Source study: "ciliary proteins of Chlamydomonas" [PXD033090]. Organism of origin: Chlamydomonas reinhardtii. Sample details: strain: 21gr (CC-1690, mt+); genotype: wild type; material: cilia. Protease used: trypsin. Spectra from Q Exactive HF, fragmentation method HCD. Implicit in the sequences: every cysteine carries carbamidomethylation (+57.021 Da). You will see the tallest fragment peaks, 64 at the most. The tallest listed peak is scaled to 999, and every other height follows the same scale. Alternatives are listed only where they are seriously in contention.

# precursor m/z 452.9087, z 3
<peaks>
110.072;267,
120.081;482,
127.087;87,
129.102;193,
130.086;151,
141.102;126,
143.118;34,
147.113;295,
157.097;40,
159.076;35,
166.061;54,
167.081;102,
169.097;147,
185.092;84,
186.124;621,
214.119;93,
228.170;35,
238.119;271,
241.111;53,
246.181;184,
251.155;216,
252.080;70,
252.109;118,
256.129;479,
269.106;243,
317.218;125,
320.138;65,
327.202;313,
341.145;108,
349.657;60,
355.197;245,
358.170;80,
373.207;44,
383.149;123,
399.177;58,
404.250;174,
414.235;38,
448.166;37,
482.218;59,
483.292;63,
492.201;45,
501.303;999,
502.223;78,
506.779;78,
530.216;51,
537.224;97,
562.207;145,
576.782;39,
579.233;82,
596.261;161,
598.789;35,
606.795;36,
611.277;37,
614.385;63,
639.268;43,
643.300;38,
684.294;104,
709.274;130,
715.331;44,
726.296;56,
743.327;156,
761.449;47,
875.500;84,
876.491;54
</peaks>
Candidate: NVMHNFLPSAVK, 99%
Mods: none
Precursor error: +1.7 ppm
Intensity explained: 76%
Bonds covered: 10 of 11
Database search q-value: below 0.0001
Stretches of unproven order: N1-V2
Fragment assignments:
| m/z | ion |
|---|---|
| 147.113 | y1 |
| 246.181 | y2 |
| 317.218 | y3 |
| 404.250 | y4 |
| 501.303 | y5 |
| 251.155 | y5^2 |
| 614.385 | y6 |
| 761.449 | y7 |
| 875.500 | y8 |
| 506.779 | y9^2 |
| 214.119 | b2 |
| 482.218 | b4 |
| 596.261 | b5 |
| 743.327 | b6 |
| 129.102 | y1-H2O |
| 130.086 | y1-NH3 |
| 228.170 | y2-H2O |
| 483.292 | y5-H2O |
| 579.233 | b5-NH3 |
| 726.296 | b6-NH3 |
| 186.124 | a2 |
| 715.331 | a6 |
| 157.097 | internal PS-CO |
| 159.076 | internal SA |
| 167.081 | internal PS-H2O |
| 185.092 | internal PS |
| 238.119 | internal PSA-H2O |
| 241.111 | internal MH-CO |
| 252.109 | internal HN |
| 256.129 | internal PSA |
| 269.106 | internal MH |
| 355.197 | internal PSAV |
| 383.149 | internal MHN |
| 399.177 | internal HNF |
| 530.216 | internal MHNF |
| 110.072 | imm H |
| 120.081 | imm F |